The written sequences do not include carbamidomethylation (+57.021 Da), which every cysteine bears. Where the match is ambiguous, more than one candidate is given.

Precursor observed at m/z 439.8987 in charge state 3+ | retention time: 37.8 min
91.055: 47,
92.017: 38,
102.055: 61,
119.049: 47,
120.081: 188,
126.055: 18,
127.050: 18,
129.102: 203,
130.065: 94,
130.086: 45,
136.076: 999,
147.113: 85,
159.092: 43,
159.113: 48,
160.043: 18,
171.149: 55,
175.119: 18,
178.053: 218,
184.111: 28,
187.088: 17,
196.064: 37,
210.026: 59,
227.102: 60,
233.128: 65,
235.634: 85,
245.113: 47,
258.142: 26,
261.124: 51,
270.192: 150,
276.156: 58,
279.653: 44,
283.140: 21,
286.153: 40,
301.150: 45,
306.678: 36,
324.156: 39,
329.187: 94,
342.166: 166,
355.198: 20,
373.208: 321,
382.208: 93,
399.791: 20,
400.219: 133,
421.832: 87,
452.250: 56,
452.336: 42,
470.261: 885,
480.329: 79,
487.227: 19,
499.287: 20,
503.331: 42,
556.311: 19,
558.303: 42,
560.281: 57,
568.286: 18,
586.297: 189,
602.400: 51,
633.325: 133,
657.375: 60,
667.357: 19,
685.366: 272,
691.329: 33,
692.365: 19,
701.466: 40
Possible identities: {"GDKVWVYPPEK": "near certain"}
Mods: none
Elemental formula: C63H92N14O17
Calculated mass: 1316.6765 Da
Intensity explained: 67%
Cleavages seen: 8 of 10
Protein's organism: Homo sapiens
Observed mass: 1316.674 Da
Order not shown by the fragments: G1-K3
Matched peaks:
91.055: 47 unknown,
92.017: 38 unknown,
102.055: 61 imm(E),
119.049: 47 unknown,
120.081: 188 unknown,
126.055: 18 unknown,
127.050: 18 unknown,
129.102: 203 y(1)-H2O,
130.065: 94 unknown,
130.086: 45 y(1)-NH3,
136.076: 999 imm(Y),
147.113: 85 y(1),
159.092: 43 imm(W),
159.113: 48 unknown,
160.043: 18 unknown,
171.149: 55 unknown,
175.119: 18 unknown,
178.053: 218 unknown,
184.111: 28 unknown,
187.088: 17 unknown,
196.064: 37 unknown,
210.026: 59 unknown,
227.102: 60 int. PE,
233.128: 65 int. YP-CO,
235.634: 85 y(4)++,
245.113: 47 unknown,
258.142: 26 y(2)-H2O,
261.124: 51 int. YP,
270.192: 150 unknown,
276.156: 58 y(2),
279.653: 44 unknown,
283.140: 21 b(3)-H2O,
286.153: 40 int. VW,
301.150: 45 b(3),
306.678: 36 unknown,
324.156: 39 int. PPE,
329.187: 94 unknown,
342.166: 166 unknown,
355.198: 20 y(3)-H2O,
373.208: 321 y(3),
382.208: 93 b(4)-H2O,
399.791: 20 unknown,
400.219: 133 b(4),
421.832: 87 unknown,
452.250: 56 y(4)-H2O,
452.336: 42 unknown,
470.261: 885 y(4),
480.329: 79 unknown,
487.227: 19 unknown,
499.287: 20 unknown,
503.331: 42 unknown,
556.311: 19 unknown,
558.303: 42 a(5),
560.281: 57 unknown,
568.286: 18 b(5)-H2O,
586.297: 189 b(5),
602.400: 51 unknown,
633.325: 133 y(5),
657.375: 60 a(6),
667.357: 19 b(6)-H2O,
685.366: 272 b(6),
691.329: 33 unknown,
692.365: 19 unknown,
701.466: 40 unknown

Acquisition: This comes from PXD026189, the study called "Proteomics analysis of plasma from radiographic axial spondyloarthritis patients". The sample is from Homo sapiens. Experimental condition: material: depleted plasma; time: baseline; treatment: none (pre-treatment); clinical group: axial spondyloarthritis, responder. Digestion enzyme: trypsin. Mass spectrometer: Q Exactive HF.